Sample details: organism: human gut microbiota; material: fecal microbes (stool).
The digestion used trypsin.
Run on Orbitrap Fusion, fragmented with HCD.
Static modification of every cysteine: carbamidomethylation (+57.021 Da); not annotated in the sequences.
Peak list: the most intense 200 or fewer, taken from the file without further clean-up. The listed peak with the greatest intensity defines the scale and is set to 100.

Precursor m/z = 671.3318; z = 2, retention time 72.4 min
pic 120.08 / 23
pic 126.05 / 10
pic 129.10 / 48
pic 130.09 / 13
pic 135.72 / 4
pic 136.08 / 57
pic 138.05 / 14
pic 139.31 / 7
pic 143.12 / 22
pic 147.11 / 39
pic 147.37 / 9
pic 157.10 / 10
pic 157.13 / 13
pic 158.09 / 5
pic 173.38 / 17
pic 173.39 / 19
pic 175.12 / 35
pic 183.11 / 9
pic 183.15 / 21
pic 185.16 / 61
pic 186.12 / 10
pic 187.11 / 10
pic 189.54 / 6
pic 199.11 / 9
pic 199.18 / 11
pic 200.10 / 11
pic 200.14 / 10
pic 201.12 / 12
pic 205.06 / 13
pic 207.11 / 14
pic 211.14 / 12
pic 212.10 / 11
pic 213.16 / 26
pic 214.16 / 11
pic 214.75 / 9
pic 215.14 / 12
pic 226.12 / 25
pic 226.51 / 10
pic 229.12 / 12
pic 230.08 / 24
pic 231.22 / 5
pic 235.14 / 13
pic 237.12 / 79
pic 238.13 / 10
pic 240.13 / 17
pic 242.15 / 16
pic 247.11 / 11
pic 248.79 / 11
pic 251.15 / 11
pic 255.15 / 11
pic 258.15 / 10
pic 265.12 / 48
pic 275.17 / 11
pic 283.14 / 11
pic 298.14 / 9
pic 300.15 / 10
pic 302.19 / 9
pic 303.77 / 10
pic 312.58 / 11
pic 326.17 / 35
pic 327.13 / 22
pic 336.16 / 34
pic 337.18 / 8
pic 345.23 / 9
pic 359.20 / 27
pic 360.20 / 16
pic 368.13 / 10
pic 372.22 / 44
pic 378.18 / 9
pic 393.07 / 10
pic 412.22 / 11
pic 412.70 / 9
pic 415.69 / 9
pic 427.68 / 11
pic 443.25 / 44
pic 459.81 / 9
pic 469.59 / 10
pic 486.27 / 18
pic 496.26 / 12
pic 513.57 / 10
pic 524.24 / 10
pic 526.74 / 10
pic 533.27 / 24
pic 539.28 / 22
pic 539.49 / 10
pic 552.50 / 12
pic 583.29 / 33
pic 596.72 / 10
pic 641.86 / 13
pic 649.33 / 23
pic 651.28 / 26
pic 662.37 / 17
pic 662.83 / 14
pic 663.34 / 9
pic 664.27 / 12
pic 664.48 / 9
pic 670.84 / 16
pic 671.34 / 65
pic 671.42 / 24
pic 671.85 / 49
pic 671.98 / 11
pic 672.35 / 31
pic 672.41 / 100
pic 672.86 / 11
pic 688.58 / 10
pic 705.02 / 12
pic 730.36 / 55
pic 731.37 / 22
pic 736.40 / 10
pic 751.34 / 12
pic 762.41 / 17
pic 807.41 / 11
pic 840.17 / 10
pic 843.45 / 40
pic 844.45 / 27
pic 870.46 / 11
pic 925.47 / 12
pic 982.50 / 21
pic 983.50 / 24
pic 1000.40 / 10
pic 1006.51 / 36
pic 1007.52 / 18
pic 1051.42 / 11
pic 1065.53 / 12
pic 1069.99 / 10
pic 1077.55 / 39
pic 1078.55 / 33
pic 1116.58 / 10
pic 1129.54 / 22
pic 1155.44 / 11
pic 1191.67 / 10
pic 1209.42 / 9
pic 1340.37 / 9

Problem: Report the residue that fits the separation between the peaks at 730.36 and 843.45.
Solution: The peaks are 113.09 apart, matching leucine or isoleucine (L/I) with residue mass 113.08.

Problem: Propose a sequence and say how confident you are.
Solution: TYAYLFSHPSR
Assignment confidence: confident

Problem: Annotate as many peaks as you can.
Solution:
120.08 → Imm-F
136.08 → Imm-Y
158.09 → y1-NH3
175.12 → y1
237.12 → a2
238.13 → a2 iso1
247.11 → b2-H2O
265.12 → b2
336.16 → b3
359.20 → y3
496.26 → y4
539.28 → y9(2+)
583.29 → y5
730.36 → y6
731.37 → y6 iso1
843.45 → y7
844.45 → y7 iso1
1006.51 → y8
1007.52 → y8 iso1
1077.55 → y9
1078.55 → y9 iso1